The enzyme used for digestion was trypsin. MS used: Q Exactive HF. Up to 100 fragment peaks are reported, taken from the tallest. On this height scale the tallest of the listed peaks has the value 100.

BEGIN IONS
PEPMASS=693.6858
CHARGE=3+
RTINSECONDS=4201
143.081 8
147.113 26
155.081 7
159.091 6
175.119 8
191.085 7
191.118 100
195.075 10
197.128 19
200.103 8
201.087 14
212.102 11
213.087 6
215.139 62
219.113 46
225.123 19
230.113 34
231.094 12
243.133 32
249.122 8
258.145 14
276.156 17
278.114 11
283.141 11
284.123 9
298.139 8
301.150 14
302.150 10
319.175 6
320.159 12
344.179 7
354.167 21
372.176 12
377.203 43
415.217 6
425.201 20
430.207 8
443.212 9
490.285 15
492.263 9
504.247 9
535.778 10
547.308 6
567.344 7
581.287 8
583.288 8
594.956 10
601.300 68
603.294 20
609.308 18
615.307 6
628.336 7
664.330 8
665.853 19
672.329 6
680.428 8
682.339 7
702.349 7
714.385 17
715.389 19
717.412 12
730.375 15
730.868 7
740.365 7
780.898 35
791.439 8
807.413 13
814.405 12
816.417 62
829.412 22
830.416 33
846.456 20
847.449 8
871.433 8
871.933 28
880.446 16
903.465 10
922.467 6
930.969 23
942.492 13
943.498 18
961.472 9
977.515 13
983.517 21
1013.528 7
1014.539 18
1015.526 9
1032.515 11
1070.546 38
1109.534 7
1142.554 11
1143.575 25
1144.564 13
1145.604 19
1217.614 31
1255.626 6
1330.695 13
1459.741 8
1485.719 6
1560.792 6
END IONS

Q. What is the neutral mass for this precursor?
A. 2078.036 Da, calculated as (m/z − 1.00728) × 3.

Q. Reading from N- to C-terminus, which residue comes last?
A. Lysine, written K.

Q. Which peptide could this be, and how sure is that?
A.
  AFTQATELFSHENLITEK (99%)

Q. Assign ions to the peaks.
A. 147.113 = y1, 191.118 = a2, 197.128 = int(IT-18), 200.103 = int(QA), 212.102 = int(TQ-18), 215.139 = int(IT), 219.113 = b2, 230.113 = int(TQ), 249.122 = int(FT), 258.145 = y2-18, 276.156 = y2, 283.141 = int(TQA-18), 301.150 = int(TQA), 302.150 = b3-18, 320.159 = b3, 344.179 = int(TEL), 377.203 = y3, 415.217 = y7-17(2+), 430.207 = b4-18, 490.285 = y4, 492.263 = y8(2+), 535.778 = y9(2+), 609.308 = y10(2+), 665.853 = y11(2+), 717.412 = y6, 730.375 = y12(2+), 780.898 = y13(2+), 807.413 = y14-18(2+), 816.417 = y14(2+), 846.456 = y7, 871.433 = y15-18(2+), 871.933 = y15-17(2+), 880.446 = y15(2+), 930.969 = y16(2+), 983.517 = y8, 1070.546 = y9, 1217.614 = y10, 1330.695 = y11, 1459.741 = y12, 1560.792 = y13
Likely also present: EIEALDLPPMEK, charge 2, m/z 692.85; its peaks: 243.133 = b2, 372.176 = b3, 443.212 = b4, 504.247 = y4, 601.300 = y5, 714.385 = y6, 829.412 = y7, 942.492 = y8, 1013.528 = y9